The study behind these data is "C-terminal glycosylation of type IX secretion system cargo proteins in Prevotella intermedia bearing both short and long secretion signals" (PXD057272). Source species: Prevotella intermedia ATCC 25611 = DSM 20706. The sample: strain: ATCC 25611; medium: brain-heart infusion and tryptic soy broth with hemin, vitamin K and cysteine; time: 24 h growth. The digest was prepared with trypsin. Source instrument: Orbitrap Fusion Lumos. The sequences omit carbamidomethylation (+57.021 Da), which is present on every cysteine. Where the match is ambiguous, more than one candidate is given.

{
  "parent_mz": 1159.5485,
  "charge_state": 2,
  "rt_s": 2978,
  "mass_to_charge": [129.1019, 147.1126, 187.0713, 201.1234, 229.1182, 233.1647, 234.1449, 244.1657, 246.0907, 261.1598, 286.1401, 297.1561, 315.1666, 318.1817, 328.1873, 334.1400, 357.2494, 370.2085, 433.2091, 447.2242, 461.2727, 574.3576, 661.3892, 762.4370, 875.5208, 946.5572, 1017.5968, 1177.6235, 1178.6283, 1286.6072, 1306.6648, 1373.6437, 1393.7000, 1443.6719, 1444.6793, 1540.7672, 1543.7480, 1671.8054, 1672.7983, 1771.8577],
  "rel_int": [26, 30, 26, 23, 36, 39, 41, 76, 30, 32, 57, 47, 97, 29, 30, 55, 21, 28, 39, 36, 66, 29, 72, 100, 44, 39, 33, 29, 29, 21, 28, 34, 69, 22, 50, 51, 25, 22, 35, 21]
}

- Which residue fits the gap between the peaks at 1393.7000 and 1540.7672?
  The difference is 147.0672, which corresponds to phenylalanine (F), residue mass 147.0684.

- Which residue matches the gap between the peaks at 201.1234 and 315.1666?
  Gap 114.0432: asparagine (N), residue mass 114.0429.

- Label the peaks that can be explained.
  [(762.4370, "y7"), (315.1666, "b3"), (661.3892, "y6"), (1393.7000, "y13"), (461.2727, "y4"), (1540.7672, "y14"), (297.1561, "b3-18"), (875.5208, "y8"), (234.1449, "y2"), (946.5572, "y9"), (1672.7983, "y15 13C"), (1017.5968, "y10"), (147.1126, "y1"), (246.0907, "NM internal"), (1178.6283, "y11 13C"), (1177.6235, "y11"), (574.3576, "y5"), (1306.6648, "y12"), (129.1019, "y1-18"), (201.1234, "b2"), (1671.8054, "y15")]

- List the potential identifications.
  1. VTNMNSMFSECAALTSLNLSK [99%]

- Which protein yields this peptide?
  BspA family leucine-rich repeat surface protein (CUB97_00950, A0A2M8M6Z6), residues 155 to 175; the same sequence is also encoded elsewhere (other genes: 7).